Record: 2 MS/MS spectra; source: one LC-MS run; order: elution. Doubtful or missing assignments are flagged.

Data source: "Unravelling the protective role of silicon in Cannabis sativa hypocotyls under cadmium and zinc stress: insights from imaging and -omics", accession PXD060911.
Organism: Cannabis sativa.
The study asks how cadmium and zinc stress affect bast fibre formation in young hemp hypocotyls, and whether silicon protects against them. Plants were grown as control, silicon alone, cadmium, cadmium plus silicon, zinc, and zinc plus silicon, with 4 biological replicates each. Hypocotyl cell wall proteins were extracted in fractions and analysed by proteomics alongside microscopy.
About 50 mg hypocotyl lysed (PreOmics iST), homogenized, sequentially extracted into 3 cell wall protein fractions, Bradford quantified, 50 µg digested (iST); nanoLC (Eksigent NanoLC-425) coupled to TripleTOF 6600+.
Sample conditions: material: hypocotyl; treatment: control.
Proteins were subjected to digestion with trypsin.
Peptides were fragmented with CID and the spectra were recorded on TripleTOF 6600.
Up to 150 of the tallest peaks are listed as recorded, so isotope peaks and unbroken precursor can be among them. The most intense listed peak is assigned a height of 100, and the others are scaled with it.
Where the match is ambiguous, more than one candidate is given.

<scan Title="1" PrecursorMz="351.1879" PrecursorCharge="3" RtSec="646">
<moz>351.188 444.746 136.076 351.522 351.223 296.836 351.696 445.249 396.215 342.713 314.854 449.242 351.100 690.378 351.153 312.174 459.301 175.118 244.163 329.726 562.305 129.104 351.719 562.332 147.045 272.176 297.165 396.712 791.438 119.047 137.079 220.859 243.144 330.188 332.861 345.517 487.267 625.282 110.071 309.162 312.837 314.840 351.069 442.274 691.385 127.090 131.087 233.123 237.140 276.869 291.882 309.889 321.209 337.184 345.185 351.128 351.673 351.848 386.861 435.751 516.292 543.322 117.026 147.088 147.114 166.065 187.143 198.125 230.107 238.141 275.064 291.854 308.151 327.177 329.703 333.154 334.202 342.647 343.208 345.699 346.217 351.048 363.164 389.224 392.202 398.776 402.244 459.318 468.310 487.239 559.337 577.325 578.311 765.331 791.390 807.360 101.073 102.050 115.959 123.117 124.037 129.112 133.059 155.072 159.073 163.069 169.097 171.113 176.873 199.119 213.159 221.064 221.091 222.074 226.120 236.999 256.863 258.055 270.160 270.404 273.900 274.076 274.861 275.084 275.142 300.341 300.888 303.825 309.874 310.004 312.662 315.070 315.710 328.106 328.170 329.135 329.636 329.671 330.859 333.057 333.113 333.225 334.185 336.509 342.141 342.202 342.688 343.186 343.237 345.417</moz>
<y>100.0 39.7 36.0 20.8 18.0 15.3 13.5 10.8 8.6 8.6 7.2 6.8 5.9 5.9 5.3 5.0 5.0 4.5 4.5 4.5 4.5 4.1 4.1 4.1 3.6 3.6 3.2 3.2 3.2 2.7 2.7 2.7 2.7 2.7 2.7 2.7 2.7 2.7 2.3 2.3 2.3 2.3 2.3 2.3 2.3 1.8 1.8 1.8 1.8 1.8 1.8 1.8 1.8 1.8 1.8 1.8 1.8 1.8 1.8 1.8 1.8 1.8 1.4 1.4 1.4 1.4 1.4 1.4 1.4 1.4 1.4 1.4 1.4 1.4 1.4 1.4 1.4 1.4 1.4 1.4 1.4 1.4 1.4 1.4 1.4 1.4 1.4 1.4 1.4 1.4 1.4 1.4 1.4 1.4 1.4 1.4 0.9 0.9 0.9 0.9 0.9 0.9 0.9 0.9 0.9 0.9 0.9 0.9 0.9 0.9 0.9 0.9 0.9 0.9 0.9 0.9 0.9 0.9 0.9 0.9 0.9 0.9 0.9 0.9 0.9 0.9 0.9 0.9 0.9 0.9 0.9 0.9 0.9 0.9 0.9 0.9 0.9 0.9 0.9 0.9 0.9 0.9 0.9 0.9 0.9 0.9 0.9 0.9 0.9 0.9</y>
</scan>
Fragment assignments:
- y1, 175.118
- y2, 312.174
- y3, 449.242
- y4, 562.332
- y5, 690.378
- y5^2, 345.699
- y6, 791.438
- y6^2, 396.215
- y7^2, 444.746
- y5-17^2, 337.184
- parent-18^3, 345.185
- parent-17^3, 345.517
- parent^3, 351.188
- imm(H), 110.071
- imm(R), 129.112
- imm(Y), 136.076
- imm(Y) isotope, 137.079
- parent^3 isotope, 351.522
- y7^2 isotope, 445.249
- y5 isotope, 691.385
Call: YPTQLHHR
How sure: good, 95%

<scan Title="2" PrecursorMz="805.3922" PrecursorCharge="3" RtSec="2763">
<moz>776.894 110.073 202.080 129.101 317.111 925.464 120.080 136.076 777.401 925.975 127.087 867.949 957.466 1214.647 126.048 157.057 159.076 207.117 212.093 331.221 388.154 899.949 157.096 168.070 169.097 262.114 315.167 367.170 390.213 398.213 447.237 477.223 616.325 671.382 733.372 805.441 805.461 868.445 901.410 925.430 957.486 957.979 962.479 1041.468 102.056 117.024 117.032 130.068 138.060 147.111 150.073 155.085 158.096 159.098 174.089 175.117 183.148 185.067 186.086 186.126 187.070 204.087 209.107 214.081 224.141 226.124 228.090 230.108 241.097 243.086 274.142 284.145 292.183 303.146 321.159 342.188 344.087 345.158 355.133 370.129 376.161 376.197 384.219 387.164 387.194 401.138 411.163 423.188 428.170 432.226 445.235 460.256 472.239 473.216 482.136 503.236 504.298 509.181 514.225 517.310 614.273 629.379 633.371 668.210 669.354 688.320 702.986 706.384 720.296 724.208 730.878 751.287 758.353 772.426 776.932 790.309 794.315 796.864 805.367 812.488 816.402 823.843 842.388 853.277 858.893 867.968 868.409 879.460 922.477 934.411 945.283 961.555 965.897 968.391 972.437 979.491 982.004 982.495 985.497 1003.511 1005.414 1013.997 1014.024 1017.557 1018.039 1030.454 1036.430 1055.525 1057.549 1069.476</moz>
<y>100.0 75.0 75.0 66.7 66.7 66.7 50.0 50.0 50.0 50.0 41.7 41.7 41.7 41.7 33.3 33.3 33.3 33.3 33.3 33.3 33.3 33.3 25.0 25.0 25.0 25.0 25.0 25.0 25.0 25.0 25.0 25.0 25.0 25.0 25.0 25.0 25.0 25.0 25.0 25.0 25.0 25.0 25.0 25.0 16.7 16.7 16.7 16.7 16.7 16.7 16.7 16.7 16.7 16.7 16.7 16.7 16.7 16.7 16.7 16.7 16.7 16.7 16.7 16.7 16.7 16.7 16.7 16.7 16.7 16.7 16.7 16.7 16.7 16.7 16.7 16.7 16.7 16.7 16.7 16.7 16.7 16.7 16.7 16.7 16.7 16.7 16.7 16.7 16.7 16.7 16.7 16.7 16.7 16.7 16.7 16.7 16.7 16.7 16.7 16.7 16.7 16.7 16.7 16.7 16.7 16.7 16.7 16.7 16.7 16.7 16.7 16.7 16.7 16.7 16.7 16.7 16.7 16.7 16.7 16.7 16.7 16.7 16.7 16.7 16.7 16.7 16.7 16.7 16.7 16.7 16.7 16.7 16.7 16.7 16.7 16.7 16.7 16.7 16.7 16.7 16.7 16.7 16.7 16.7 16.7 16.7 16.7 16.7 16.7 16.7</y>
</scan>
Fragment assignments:
- y1, 175.117
- y2, 331.221
- y10^2, 616.325
- y12^2, 733.372
- y13^2, 776.894
- y15^2, 899.949
- y16^2, 957.466
- y17^2, 1013.997
- b2, 202.080
- b3, 317.111
- y6-17, 758.353
- y8-18, 1003.511
- y10-17, 1214.647
- y15-64^2, 867.949
- y16-64^2, 925.464
- y17-64^2, 982.004
- b4-18, 370.129
- a2, 174.089
- internal VNT, 315.167
- imm(F), 120.080
- imm(Y), 136.076
- y13^2 isotope, 777.401
- y15-64^2 isotope, 868.445
Call: NSDAIDM(ox)VSYAPLFVNTNDRR
How sure: fair, 80%